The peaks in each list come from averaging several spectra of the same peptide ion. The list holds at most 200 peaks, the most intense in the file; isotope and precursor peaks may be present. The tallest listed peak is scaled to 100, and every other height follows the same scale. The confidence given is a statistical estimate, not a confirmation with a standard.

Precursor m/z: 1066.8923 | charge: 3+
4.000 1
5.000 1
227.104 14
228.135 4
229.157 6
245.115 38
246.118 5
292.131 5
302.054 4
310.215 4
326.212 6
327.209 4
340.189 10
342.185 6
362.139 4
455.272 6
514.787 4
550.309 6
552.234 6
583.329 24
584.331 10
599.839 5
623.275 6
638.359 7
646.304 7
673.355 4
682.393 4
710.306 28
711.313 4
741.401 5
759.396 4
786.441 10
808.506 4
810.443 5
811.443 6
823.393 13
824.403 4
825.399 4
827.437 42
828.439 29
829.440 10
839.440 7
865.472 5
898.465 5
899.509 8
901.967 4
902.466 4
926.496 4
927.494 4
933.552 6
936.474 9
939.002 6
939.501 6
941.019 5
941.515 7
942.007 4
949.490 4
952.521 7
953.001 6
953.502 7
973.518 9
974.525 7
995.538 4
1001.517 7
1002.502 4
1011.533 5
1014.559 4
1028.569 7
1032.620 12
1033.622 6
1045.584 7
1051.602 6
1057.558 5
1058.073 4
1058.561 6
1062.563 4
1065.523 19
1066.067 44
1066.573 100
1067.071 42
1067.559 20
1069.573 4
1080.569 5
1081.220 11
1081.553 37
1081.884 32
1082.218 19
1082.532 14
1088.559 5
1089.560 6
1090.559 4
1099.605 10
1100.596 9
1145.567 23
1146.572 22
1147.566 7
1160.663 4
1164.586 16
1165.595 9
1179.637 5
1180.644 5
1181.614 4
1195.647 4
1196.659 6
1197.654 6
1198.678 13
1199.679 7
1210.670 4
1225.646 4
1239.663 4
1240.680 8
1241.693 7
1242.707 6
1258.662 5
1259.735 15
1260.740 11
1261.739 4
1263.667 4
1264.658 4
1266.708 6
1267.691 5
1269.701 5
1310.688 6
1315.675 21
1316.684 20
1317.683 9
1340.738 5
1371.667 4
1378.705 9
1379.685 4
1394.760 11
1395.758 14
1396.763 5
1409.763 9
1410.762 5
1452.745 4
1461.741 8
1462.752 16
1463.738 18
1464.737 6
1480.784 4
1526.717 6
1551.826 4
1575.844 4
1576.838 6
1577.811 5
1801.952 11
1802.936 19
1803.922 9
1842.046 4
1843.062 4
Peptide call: KW(+3.99)PLVAITNGNAQPELFGLGDYFEFVLR (fairly high)
Modifications: oxidation to kynurenine on W2 | Chemical formula: C151H224N36O41 | Monoisotopic mass: 3197.6550 Da | Bonds covered: 12 of 27 | From protein: 5-amino-6-(5-phospho-D-ribitylamino)uracil phosphatase YigB (yigB, P0ADP0) | Residues: 128-155 | Organism: Escherichia coli | Order not shown by the fragments: K1-G10, P14-E15, F23-R28
Fragment assignments: 599.839 [b11++], 682.393 [b6-NH3], 810.443 [y6], 973.518 [y7], 974.525 [y7 isotope], 1058.073 [y18++], 1058.561 [y18++ isotope], 1088.559 [y8], 1089.560 [y8 isotope], 1090.559 [y8 2nd isotope], 1145.567 [y9], 1146.572 [y9 isotope], 1147.566 [y9 2nd isotope], 1180.644 [b11-H2O], 1181.614 [b11-NH3], 1198.678 [b11], 1199.679 [b11 isotope], 1240.680 [y10-H2O], 1241.693 [y10-H2O isotope], 1242.707 [y10-H2O 2nd isotope], 1258.662 [y10], 1269.701 [b12], 1315.675 [y11], 1316.684 [y11 isotope], 1317.683 [y11 2nd isotope], 1462.752 [y12], 1463.738 [y12 isotope], 1464.737 [y12 2nd isotope], 1575.844 [y13], 1576.838 [y13 isotope], 1801.952 [y15], 1802.936 [y15 isotope], 1803.922 [y15 2nd isotope]

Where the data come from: The specimen is from Escherichia coli. Fragmented by HCD.